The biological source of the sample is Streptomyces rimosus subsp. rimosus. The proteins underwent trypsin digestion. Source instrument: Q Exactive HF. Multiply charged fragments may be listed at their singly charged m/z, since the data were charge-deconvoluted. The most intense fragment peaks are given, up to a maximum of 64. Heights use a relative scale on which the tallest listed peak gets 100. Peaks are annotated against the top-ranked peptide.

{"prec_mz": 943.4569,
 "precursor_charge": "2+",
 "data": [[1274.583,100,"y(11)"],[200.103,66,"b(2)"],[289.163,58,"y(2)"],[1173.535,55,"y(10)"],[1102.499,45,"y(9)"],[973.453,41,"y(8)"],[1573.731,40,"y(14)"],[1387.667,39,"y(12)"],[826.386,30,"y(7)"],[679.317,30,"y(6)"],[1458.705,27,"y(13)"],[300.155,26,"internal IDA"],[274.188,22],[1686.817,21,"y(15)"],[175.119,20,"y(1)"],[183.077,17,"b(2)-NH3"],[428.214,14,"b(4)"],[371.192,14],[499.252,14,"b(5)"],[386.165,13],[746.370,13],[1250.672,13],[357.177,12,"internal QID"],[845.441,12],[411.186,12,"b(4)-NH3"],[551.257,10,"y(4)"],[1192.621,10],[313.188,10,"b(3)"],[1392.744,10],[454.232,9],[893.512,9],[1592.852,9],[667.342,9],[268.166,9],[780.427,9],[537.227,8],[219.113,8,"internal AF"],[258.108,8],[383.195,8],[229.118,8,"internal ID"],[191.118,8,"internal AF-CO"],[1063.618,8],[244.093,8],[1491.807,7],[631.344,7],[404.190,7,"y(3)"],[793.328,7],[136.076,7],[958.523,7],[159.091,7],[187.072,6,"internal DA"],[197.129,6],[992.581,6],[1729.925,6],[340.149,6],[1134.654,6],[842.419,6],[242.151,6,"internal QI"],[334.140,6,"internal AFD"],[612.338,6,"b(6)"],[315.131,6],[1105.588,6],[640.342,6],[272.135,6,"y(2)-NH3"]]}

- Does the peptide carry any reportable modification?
  Negative.

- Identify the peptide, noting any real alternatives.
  {"AQIDALTAEFFGAFDNR": "99%"}

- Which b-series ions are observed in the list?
  b2, b3, b4, b5 and b6.

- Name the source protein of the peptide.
  DUF4440 domain-containing protein (SRIMR7_34015, A0ABY3ZAK2), residues 15 to 31.

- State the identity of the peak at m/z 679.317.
  m/z 679.317, ion y(6), the last 6 residues (GAFDNR), charge 1+.

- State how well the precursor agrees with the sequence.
  With a calculated m/z of 943.4576, the error comes to -0.7 ppm.